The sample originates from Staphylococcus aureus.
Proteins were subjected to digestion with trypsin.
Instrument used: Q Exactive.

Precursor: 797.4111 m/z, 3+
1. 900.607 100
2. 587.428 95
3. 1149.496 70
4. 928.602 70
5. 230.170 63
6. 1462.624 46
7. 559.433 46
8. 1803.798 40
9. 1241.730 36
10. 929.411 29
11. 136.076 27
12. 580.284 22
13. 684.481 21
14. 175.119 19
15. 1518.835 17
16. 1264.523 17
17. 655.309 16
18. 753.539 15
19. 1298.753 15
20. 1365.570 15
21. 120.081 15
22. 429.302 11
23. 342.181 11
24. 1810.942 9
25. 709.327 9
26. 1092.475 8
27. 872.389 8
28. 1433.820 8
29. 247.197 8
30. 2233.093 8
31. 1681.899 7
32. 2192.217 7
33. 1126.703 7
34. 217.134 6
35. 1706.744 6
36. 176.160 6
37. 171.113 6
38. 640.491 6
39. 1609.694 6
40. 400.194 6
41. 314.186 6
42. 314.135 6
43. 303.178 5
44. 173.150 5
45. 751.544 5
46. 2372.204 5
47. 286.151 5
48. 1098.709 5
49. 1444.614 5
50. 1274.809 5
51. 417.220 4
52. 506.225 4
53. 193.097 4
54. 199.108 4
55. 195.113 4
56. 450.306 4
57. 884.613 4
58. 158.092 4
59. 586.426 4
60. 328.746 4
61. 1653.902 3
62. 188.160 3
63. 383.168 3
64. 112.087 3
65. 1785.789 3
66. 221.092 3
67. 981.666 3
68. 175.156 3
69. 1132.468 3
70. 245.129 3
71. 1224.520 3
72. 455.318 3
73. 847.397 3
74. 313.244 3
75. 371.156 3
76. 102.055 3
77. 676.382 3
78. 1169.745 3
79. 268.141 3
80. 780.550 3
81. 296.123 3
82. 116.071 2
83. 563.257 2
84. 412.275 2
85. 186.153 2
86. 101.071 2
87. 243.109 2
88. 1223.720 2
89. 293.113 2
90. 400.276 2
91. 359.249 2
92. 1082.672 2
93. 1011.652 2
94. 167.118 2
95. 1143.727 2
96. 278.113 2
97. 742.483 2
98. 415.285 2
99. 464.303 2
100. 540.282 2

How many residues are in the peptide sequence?
Residues: 16.

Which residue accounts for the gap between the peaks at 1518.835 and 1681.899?
Gap 163.064: tyrosine (Y), residue mass 163.063.

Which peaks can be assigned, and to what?
y1 175.119
y2 303.178
y3 417.220
y4 580.284
y5 709.327
y6 872.389
y7 929.411
y8 1092.475
y9 1149.496
y10 1264.523
y11 1365.570
y12 1462.624
y13 1609.694
y14 1706.744
y15 1803.798
b1 587.428
b2 684.481
b4 928.602
b6 1126.703
b7 1241.730
b8 1298.753
b10 1518.835
b11 1681.899
b12 1810.942
y1-NH3 158.092
y2-NH3 286.151
y3-NH3 400.194
y4-NH3 563.257
y9-NH3 1132.468
y12-H2O 1444.614
y15-H2O 1785.789
b7-H2O 1223.720
a1 559.433
a3 753.539
a4 900.607
a6 1098.709
a11 1653.902
int. PP-CO 167.118
int. PT-CO 171.113
int. GY-CO 193.097
int. PP 195.113
int. PT 199.108
int. PF-CO 217.134
int. GY 221.092
int. NQ 243.109
int. PF 245.129
int. YN 278.113
int. YE 293.113
int. PTD-H2O 296.123
int. PTD 314.135
int. PPF 342.181
int. PTDG 371.156
int. PPFPT 540.282
int. PPFPTD 655.309
Q immonium 101.071
E immonium 102.055
R-NH3 immonium 112.087
F immonium 120.081
Y immonium 136.076
tag ion 230.170

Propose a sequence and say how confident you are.
(+229.16)-K(+229.16)PPFPTDGYGYEYNQR
Estimated probability: 0.99

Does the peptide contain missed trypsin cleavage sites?
Zero missed sites.

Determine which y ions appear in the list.
y1, y2, y3, y4, y5, y6, y7, y8, y9, y10, y11, y12, y13, y14 and y15.

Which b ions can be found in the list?
b1, b2, b4, b6, b7, b8, b10, b11 and b12.